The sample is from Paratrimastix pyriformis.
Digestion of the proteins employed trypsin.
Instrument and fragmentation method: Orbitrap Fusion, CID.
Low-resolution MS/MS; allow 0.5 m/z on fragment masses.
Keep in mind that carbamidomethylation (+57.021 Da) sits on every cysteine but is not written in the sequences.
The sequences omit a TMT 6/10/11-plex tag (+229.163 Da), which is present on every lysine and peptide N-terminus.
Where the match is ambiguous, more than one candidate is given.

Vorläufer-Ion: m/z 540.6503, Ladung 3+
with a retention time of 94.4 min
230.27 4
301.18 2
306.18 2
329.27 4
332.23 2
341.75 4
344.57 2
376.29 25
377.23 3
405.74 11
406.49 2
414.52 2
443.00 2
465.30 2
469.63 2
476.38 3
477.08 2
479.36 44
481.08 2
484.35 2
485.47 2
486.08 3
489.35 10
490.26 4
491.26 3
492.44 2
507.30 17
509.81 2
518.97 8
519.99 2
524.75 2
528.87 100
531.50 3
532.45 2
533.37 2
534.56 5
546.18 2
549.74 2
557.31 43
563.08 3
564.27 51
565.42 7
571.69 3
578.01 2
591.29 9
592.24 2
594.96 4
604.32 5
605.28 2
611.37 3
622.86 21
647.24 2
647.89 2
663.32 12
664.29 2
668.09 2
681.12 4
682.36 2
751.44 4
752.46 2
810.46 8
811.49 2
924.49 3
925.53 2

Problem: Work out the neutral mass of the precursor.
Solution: 1618.929 Da = 3 × (m/z − 1.00728).

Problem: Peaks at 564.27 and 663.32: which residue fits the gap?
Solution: The gap comes to 99.05. The residue that fits is valine (V), residue mass 99.07.

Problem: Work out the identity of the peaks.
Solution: 528.87 [b9²⁺], 564.27 [y3], 479.36 [b8²⁺], 557.31 [b10²⁺], 376.29 [y1], 622.86 [b11²⁺], 507.30 [y2], 663.32 [y4], 405.74 [b7²⁺ or y5²⁺], 489.35 [y2-H2O], 565.42 [y3 M+1], 341.75 [b6²⁺], 377.23 [y1 M+1], 611.37 [b5], 301.18 [b1], 664.29 [y4 M+1]

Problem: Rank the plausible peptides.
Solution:
- AAAPAAQFVGMK, probability 0.99

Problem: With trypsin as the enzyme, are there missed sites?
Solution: None were missed.

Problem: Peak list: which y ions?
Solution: y1, y2, y3 and y4.